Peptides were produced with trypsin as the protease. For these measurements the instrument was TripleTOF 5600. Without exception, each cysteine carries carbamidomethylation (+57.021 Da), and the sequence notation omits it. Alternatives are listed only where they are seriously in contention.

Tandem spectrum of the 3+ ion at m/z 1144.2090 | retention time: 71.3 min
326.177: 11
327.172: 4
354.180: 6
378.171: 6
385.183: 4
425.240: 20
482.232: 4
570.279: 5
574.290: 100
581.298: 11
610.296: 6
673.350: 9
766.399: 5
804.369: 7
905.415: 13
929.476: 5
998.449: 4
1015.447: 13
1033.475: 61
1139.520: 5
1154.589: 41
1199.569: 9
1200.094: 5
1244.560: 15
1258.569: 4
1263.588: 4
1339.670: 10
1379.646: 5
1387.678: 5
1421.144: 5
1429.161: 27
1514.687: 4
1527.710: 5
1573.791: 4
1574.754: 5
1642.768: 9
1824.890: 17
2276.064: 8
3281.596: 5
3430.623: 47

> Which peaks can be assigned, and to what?
378.171  y3
574.290  y5
673.350  y6
929.476  y8
1154.589  y10
1339.670  y12
1573.791  y14
385.183  b3
804.369  b7
905.415  b8
1033.475  b9
1258.569  b11
1514.687  b13
1642.768  b14
3281.596  b29
1015.447  b9-H2O
3430.623  p
354.180  int(QPQ)
425.240  int(VPVE)
610.296  int(PQQQQ)

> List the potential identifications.
QQQGQSFTQPQQQQSQSFGQPQQQVPVEVM
Posterior probability: 99%

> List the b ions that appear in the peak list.
b3, b7, b8, b9, b11, b13, b14 and b29.

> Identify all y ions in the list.
y3, y5, y6, y8, y10, y12 and y14.